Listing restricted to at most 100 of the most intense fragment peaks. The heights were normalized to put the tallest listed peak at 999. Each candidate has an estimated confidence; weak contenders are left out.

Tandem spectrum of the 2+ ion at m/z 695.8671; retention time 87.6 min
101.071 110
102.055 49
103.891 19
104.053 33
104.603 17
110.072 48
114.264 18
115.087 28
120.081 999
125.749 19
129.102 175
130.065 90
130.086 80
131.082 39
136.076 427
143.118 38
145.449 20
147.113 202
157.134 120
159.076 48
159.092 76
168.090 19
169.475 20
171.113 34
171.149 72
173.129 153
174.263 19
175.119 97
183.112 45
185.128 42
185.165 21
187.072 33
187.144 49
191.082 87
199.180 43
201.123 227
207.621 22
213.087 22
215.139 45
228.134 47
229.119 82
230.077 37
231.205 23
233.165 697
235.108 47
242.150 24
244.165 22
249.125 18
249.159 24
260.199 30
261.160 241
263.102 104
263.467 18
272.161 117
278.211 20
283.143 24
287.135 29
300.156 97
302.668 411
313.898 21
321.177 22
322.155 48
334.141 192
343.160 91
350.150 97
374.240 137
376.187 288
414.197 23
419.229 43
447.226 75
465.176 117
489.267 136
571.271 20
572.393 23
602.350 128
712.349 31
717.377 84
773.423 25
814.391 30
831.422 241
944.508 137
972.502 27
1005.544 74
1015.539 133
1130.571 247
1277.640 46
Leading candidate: no reliable match

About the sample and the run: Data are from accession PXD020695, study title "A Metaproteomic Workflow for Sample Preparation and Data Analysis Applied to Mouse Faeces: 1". The sample: organism: mouse gut metagenome; material: faeces. Protease for the digest: trypsin. Peptides were fragmented with HCD and the spectra were recorded on Q Exactive HF.